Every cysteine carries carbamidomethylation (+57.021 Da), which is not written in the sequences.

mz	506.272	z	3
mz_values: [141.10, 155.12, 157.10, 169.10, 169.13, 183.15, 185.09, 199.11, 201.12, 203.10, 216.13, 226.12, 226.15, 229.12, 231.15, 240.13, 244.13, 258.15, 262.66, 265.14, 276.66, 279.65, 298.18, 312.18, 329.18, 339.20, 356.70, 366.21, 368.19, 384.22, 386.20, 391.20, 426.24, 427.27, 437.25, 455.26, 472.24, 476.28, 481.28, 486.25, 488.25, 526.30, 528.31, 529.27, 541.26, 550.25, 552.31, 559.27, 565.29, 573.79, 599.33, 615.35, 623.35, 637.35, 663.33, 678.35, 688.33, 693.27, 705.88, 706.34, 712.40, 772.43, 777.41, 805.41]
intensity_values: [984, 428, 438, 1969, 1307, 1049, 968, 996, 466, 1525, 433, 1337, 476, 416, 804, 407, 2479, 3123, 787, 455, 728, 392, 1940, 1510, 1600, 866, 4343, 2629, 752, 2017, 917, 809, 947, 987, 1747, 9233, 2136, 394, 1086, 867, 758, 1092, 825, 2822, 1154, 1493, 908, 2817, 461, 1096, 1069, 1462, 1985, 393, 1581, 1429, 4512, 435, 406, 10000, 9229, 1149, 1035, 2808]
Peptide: KDIDSFVPSKAAPAA [99%]
Modified residues: none
Monoisotopic mass: 1515.7933 Da
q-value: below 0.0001
Protein match: Dihydrolipoyllysine-residue acetyltransferase component of pyruvate dehydrogenase complex, mitochondrial (Dlat, Q8BMF4)
Residues: 382-396
Species: Mus musculus
Precursor neutral mass: 1515.794 Da
Ions assigned: 141.10 -> internal AP-CO, 157.10 -> internal PS-CO, 169.10 -> internal AP, 185.09 -> internal PS, 201.12 -> internal DI-CO, 216.13 -> a2, 226.12 -> b2-H2O, 229.12 -> internal DI, 240.13 -> y3-H2O, 244.13 -> b2, 258.15 -> y3, 329.18 -> y4, 339.20 -> b3-H2O, 356.70 -> y8 2+, 384.22 -> internal PSKA, 455.26 -> internal PSKAA, 472.24 -> b4, 486.25 -> b9-H2O 2+, 528.31 -> y6, 541.26 -> b5-H2O, 552.31 -> internal PSKAAP, 559.27 -> b5, 615.35 -> y7, 637.35 -> y13 2+, 678.35 -> a6, 688.33 -> b6-H2O, 706.34 -> b6, 712.40 -> y8, 777.41 -> a7, 805.41 -> b7

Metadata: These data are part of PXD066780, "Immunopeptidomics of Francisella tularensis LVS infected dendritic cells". Take into account that no protease digestion was applied to these peptides. The instrument was Q Exactive.